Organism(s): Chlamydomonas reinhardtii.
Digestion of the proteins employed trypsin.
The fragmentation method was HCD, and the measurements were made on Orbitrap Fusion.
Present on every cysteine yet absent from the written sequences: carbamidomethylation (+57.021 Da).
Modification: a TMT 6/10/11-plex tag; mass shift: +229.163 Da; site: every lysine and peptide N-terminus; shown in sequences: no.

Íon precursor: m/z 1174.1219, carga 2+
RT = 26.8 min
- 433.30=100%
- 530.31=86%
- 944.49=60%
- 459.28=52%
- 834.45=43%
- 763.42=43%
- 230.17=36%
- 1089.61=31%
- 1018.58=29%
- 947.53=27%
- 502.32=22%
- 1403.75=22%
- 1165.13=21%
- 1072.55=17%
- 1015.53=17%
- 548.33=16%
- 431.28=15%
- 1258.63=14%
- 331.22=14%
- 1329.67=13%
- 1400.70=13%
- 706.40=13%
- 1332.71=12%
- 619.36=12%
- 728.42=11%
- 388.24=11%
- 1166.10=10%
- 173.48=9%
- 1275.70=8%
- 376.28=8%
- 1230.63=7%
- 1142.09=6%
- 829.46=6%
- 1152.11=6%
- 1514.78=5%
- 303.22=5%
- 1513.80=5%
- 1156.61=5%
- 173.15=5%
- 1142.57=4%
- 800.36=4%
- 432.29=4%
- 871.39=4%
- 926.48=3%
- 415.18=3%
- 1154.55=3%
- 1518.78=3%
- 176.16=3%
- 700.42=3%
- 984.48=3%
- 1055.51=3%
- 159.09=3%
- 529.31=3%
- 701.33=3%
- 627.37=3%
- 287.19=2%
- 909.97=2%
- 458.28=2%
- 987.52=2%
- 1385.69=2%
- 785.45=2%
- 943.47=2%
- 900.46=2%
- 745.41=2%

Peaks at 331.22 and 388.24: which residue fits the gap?
Gap 57.02: glycine (G), residue mass 57.02.

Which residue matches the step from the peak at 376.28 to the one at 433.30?
Gap 57.02: glycine (G), residue mass 57.02.

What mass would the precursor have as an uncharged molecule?
Mass (neutral) 2346.229 Da, computed as (m/z − 1.00728) × 2.

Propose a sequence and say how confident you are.
TGAAPTTDAGWAALAGSAN(deam)GK - 99%

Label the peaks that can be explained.
376.28 y_1, 433.30 y_2, 548.33 y_3, 619.36 y_4, 706.40 y_5, 763.42 y_6, 834.45 y_7, 947.53 y_8, 1018.58 y_9, 1089.61 y_10, 1275.70 y_11, 1332.71 y_12, 1403.75 y_13, 1518.78 y_14, 331.22 b_1, 388.24 b_2, 459.28 b_3, 530.31 b_4, 627.37 b_5, 728.42 b_6, 829.46 b_7, 944.49 b_8, 1015.53 b_9, 1072.55 b_10, 1258.63 b_11, 1329.67 b_12, 1400.70 b_13, 1513.80 b_14, 745.41 y_6-H2O, 900.46 y_17-H2O++, 926.48 b_8-H2O, 303.22 a_1, 431.28 a_3, 502.32 a_4, 700.42 a_6, 1230.63 a_11, 1165.13 precursor-H2O++, 415.18 int(PTTD), 159.09 imm(W), 230.17 intact tag

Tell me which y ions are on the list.
y1, y2, y3, y4, y5, y6, y7, y8, y9, y10, y11, y12, y13 and y14.

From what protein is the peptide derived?
Mastigoneme-like protein (Q8LRM7), residues 667 to 687; it is shared, with other genes numbering 1.

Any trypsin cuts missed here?
Missed cleavages: none.